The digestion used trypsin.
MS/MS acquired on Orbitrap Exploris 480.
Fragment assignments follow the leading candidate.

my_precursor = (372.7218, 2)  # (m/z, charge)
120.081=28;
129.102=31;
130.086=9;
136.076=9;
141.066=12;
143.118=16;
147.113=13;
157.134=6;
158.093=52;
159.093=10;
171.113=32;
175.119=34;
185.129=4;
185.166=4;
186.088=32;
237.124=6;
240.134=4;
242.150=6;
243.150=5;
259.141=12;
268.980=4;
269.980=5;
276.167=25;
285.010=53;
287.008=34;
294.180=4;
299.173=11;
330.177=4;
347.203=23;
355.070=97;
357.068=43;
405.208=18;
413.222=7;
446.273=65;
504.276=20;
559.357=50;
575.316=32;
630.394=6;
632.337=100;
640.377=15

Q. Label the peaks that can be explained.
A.
| m/z | ion |
|---|---|
| 175.119 | y1 |
| 276.167 | y2 |
| 347.203 | y3 |
| 446.273 | y4 |
| 559.357 | y5 |
| 630.394 | y6 |
| 186.088 | b2 |
| 299.173 | b3 |
| 259.141 | y2-17 |
| 330.177 | y3-17 |
| 158.093 | a2 |

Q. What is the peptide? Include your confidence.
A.
1. NAIVATR (prob. 0.99)
Apparently also in the isolation window: LGAVETR, charge 2, m/z 373.21; its peaks: b2 171.113, b3 242.150, y3 405.208, y4 504.276, y5 575.316, y6 632.337